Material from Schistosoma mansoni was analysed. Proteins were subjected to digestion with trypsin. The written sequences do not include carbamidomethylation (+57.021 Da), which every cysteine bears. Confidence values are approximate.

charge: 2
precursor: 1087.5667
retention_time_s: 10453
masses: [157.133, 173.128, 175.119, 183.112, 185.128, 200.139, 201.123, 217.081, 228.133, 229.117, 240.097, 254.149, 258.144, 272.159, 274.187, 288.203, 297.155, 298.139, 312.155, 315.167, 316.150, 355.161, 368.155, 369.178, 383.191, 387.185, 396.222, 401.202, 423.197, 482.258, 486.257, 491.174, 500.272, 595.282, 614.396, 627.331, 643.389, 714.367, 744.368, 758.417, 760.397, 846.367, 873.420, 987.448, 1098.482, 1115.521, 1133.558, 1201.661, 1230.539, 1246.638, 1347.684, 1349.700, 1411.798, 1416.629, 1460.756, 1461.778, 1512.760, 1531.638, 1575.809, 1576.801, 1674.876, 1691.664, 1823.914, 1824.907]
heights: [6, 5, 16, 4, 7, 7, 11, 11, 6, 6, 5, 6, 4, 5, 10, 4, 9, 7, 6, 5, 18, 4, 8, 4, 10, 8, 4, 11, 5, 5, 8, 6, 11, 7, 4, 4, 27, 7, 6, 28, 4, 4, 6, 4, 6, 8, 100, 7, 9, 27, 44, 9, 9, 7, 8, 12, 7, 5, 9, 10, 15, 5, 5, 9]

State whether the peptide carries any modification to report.
Modifications to report: none.

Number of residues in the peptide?
Residues: 19.

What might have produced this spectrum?
AISEVVDITLPYDDLNQIR
Est. probability: 99%

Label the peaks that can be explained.
157.133 (a2) | 173.128 (internal-IS-CO) | 175.119 (y1) | 183.112 (internal-IS-H2O) | 185.128 (b2) | 200.139 (internal-LN-CO) | 201.123 (internal-IS) | 217.081 (internal-SE) | 228.133 (internal-LN) | 229.117 (internal-EV) | 254.149 (b3-H2O) | 272.159 (b3) | 288.203 (y2) | 298.139 (internal-SEV-H2O) | 316.150 (internal-SEV) | 383.191 (b4-H2O) | 401.202 (b4) | 482.258 (b5-H2O) | 491.174 (internal-PYDD) | 500.272 (b5) | 643.389 (y5) | 714.367 (b7) | 758.417 (y6) | 1133.558 (y9) | 1246.638 (y10) | 1347.684 (y11) | 1460.756 (y12) | 1575.809 (y13) | 1576.801 (y13 isotope) | 1674.876 (y14)

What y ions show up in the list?
y1, y2, y5, y6, y9, y10, y11, y12, y13 and y14.